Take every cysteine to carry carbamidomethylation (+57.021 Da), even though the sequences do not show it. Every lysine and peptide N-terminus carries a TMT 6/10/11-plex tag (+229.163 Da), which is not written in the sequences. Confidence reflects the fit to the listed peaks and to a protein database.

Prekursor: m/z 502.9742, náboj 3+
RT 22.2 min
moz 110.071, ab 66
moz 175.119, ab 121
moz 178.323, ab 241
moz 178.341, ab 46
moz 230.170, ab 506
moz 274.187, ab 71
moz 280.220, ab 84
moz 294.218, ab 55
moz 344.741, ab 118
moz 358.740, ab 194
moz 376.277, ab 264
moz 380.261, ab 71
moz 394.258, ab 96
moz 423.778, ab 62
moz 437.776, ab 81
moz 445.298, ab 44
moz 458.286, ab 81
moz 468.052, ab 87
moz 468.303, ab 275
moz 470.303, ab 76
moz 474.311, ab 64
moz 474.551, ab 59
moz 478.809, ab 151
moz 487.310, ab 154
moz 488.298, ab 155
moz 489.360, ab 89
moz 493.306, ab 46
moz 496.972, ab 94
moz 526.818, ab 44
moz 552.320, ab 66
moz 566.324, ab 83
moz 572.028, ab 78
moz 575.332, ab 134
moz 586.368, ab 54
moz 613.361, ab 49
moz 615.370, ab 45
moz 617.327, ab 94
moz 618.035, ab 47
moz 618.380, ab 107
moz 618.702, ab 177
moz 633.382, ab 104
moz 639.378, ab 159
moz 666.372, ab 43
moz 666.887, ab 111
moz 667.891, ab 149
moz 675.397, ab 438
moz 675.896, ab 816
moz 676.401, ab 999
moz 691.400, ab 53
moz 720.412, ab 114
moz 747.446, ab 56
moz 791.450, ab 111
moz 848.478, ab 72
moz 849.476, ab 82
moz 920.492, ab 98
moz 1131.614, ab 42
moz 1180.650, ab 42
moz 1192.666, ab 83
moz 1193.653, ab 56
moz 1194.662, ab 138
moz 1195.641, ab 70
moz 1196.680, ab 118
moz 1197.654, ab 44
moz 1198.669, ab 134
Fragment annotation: 376.277 y1 +K | 633.382 y3 +EQ | 720.412 y4 +S | 791.450 y5 +A | 920.492 y6 +E | 294.218 b1^2 +K | 358.740 b2^2 +E | 394.258 b3^2 +A | 437.776 b4^2 +S | 566.324 b6^2 +EQ | 487.310 y2-NH3 | 615.370 y3-H2O | 496.972 parent-H2O^3 | 230.170 intact tag
Plausible peptides: {"KEASEQK": "99%"}
Molecular formula: C57[13C]12H118N13[15N]3O20; Calculated monoisotopic mass: 1505.9022 Da; Protein: DNA polymerase epsilon subunit 3 (POLE3, Q9NRF9); Taxon: Homo sapiens; Precursor neutral mass: 1505.901 Da

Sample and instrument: The sample comes from Homo sapiens. Recorded for this sample: material: cultured cells. Proteolysis was carried out with trypsin. Run on Orbitrap Fusion Lumos, fragmented with HCD.